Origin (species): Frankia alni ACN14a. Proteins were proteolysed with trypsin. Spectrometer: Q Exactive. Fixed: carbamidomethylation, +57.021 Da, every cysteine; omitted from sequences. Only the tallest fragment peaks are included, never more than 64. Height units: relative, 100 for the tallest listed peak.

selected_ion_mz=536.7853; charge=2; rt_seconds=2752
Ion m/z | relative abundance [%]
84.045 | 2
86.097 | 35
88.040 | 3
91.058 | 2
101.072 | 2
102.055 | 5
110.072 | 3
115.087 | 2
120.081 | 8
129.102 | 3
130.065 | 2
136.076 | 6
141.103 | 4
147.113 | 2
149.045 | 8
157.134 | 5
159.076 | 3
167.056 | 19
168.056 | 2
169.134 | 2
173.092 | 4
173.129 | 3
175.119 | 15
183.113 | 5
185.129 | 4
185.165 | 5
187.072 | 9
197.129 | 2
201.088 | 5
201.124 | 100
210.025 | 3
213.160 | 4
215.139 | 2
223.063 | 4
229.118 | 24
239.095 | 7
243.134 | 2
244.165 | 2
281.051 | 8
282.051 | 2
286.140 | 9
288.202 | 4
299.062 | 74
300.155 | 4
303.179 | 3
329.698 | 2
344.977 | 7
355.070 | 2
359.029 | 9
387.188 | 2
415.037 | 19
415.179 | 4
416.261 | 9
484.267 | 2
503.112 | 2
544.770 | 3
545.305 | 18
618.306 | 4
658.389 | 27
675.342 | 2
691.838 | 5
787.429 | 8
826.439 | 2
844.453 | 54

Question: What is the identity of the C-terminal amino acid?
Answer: The residue is arginine (R).

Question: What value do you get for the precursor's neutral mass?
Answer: 1071.556 Da. Working: subtract the proton mass 1.00728 from the m/z, then multiply by 2.

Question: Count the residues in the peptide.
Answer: Residues: 9.

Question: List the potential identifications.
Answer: DLGEIEQLR (prob. 99%)

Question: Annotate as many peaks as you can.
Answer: 175.119 [y1], 288.202 [y2], 416.261 [y3], 545.305 [y4], 658.389 [y5], 329.698 [y5^2+], 787.429 [y6], 844.453 [y7], 229.118 [b2], 286.140 [b3], 415.179 [b4], 826.439 [y7-H2O], 88.040 [a1], 201.124 [a2], 387.188 [a4], 159.076 [int GE-CO], 187.072 [int GE], 215.139 [int EI-CO], 243.134 [int EI], 300.155 [int LGE], 84.045 [imm. E-H2O], 86.097 [imm. L/I], 101.072 [imm. Q], 102.055 [imm. E]